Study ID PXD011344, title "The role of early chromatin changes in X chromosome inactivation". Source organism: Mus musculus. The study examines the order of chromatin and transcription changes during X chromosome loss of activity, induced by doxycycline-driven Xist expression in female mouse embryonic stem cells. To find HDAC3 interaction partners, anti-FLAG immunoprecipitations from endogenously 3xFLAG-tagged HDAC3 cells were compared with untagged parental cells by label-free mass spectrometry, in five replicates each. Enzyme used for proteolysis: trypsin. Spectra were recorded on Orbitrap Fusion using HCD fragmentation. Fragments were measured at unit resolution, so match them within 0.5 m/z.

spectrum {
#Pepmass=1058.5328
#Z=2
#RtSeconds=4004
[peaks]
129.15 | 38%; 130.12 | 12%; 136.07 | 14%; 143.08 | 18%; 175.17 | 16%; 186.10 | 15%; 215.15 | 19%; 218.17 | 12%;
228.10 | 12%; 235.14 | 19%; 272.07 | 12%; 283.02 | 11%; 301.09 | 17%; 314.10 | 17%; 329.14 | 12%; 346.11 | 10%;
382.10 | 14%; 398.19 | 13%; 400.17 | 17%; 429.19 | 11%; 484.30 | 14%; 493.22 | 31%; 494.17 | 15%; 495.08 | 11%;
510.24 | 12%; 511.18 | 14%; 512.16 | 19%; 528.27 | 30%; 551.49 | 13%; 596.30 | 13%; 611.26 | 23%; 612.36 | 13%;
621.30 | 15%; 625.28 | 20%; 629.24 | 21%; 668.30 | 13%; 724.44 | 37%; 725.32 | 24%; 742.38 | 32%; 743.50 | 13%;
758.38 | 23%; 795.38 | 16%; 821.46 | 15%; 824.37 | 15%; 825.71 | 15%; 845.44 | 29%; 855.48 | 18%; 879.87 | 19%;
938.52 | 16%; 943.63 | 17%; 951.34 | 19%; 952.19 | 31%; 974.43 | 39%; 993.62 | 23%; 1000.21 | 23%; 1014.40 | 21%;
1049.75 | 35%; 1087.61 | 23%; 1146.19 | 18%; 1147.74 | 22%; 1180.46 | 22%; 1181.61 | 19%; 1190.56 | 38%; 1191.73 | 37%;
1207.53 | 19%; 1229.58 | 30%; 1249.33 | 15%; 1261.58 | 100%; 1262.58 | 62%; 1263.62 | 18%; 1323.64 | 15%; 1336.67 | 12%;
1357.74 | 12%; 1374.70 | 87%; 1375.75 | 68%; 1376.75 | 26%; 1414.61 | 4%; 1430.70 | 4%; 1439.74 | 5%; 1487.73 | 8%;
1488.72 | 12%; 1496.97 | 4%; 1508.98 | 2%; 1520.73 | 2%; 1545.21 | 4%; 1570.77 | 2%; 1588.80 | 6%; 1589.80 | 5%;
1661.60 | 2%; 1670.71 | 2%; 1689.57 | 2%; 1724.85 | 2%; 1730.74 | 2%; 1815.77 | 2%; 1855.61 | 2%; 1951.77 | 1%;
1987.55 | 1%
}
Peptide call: VDGQQTIIACIESHQFQAK (confidence 0.99)
Modifications: none | Theoretical neutral mass: 2115.0419 Da | Precursor error: +4.3 ppm | Intensity explained: 52% | Species: Mus musculus | Precursor neutral mass: 2115.051 Da | Residues whose order the peaks leave open: V1-D2, A18-K19
Fragment ions:
| m/z | ion |
|---|---|
| 129.15 | y1-H2O |
| 215.15 | b2 |
| 218.17 | y2 |
| 272.07 | b3 |
| 329.14 | y3-NH3 |
| 346.11 | y3 |
| 382.10 | b4-H2O |
| 400.17 | b4 |
| 493.22 | y4 |
| 510.24 | b5-H2O |
| 511.18 | b5-NH3 |
| 528.27 | b5 |
| 611.26 | b6-H2O |
| 621.30 | y5 |
| 629.24 | b6 |
| 724.44 | b7-H2O |
| 742.38 | b7 |
| 743.50 | b7+i |
| 758.38 | y6 |
| 795.38 | y14^2 |
| 845.44 | y7 |
| 855.48 | b8 |
| 974.43 | y8 |
| 1049.75 | parent-H2O^2 |
| 1087.61 | y9 |
| 1190.56 | y10 |
| 1261.58 | y11 |
| 1262.58 | y11+i |
| 1357.74 | y12-NH3 |
| 1374.70 | y12 |
| 1375.75 | y12+i |
| 1487.73 | y13 |
| 1570.77 | y14-H2O |
| 1588.80 | y14 |
| 1589.80 | y14+i |